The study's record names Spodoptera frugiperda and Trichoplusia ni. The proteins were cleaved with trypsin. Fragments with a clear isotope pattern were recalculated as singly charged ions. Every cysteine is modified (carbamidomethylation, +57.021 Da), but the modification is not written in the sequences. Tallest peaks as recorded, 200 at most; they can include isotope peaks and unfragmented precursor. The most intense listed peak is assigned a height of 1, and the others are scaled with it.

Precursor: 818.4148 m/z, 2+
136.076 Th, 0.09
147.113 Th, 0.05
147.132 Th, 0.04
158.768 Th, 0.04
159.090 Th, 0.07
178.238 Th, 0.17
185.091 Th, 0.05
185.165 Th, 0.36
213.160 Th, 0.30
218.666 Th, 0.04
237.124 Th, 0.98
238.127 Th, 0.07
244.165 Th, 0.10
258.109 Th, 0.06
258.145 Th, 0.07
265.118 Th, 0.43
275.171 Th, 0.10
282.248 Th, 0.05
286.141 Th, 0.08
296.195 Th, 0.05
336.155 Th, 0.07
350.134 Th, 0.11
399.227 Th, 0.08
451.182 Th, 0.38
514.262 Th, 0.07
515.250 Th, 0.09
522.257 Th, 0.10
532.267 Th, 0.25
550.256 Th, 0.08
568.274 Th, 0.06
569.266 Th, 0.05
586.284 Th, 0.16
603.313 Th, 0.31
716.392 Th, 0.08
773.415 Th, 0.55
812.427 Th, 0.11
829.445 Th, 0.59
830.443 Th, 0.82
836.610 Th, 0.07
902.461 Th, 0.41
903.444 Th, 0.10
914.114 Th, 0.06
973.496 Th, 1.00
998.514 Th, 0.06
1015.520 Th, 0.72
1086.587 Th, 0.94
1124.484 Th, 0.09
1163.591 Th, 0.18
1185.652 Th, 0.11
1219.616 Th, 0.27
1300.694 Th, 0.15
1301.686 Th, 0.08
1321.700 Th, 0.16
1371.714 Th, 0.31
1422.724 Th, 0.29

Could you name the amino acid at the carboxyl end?
Lysine (K).

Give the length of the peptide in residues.
15 amino acid residues.

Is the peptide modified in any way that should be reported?
None.

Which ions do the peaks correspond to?
136.076 → Y immonium
147.113 → y1
185.165 → internal-VL-28
213.160 → internal-VL
237.124 → a2
238.127 → a2 isotope
258.109 → internal-QE
258.145 → y2-17
265.118 → b2
275.171 → y2
286.141 → internal-ADV
336.155 → b3
350.134 → internal-YAD
399.227 → internal-ADVL
451.182 → b4
514.262 → y4-18
515.250 → y4-17
522.257 → a5
532.267 → y4
550.256 → b5
586.284 → y5-17
603.313 → y5
716.392 → y6
773.415 → y7
902.461 → y8
973.496 → y9
1015.520 → b10-18
1086.587 → y10
1185.652 → y11
1300.694 → y12
1301.686 → y12 isotope
1371.714 → y13

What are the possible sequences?
TYADVLAEGLAQEQK [0.99]